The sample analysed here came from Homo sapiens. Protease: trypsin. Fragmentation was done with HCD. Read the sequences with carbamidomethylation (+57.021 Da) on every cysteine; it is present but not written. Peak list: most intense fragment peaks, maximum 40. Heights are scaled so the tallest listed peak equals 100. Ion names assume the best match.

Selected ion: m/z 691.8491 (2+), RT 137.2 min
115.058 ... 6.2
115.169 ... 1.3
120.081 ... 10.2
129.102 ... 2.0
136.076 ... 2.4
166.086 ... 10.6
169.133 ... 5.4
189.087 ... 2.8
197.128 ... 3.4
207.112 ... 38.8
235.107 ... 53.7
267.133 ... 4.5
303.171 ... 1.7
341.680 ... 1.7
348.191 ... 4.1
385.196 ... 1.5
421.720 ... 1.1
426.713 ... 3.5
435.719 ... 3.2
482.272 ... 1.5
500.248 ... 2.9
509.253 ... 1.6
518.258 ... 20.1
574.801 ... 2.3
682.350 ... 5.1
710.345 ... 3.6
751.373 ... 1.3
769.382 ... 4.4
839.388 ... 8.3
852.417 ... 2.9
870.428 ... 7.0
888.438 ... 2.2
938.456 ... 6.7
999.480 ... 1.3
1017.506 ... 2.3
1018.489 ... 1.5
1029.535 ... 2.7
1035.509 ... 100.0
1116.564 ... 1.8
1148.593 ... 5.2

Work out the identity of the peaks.
1035.509 (y9); 235.107 (b2); 207.112 (a2); 518.258 (y9^2); 166.086 (y1); 120.081 (imm. F); 839.388 (y7); 938.456 (y8); 169.133 (PV-28 internal); 1148.593 (y10); 682.350 (PVERAE internal); 267.133 (y2); 348.191 (b3); 710.345 (y6); 197.128 (PV internal); 189.087 (ST internal); 1029.535 (b9); 574.801 (y10^2); 1017.506 (y9-18); 1116.564 (b10); 509.253 (y9-18^2); 1018.489 (y9-17); 482.272 (PVER internal)

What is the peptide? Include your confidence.
#1 SFIPVERAESTF, 99%

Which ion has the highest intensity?
m/z 1035.509 is y9: the last 9 residues (PVERAESTF), charge 1+.

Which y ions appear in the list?
y1, y2, y6, y7, y8, y9 and y10.

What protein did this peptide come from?
Acyl-coenzyme A thioesterase 1 (ACOT1, Q86TX2), residues 307 to 318 (shared; other genes: 1).